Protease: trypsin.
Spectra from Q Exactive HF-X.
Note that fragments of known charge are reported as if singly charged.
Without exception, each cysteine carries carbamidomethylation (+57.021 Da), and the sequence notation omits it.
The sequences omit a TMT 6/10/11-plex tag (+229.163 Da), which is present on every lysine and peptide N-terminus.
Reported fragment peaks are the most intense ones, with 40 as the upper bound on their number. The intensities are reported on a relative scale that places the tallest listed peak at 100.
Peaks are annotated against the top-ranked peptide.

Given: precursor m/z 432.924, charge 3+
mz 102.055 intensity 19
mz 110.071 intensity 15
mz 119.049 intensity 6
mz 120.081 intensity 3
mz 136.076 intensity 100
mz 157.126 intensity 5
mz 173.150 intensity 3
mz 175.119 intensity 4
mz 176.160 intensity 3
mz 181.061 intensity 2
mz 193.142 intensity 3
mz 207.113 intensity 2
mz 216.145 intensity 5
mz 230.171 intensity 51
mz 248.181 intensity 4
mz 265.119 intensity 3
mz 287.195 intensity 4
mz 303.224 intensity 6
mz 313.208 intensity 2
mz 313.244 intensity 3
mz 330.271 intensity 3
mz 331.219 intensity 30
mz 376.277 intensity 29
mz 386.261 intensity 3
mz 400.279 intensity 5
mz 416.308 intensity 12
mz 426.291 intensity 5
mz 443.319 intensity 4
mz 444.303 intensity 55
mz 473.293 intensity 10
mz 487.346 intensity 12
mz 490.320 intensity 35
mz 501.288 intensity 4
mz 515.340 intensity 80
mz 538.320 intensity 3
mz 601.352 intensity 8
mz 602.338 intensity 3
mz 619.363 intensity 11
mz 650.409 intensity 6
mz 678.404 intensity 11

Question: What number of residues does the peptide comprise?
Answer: Residue count: 7.

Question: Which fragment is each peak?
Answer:
mz,ion
376.277,y1
490.320,y2
619.363,y3
331.219,b1
444.303,b2
515.340,b3
678.404,b4
473.293,y2-NH3
601.352,y3-H2O
602.338,y3-NH3
426.291,b2-H2O
303.224,a1
416.308,a2
487.346,a3
650.409,a4
102.055,imm E
136.076,imm Y
230.171,tag ion

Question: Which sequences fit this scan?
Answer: TIAYENK, almost certain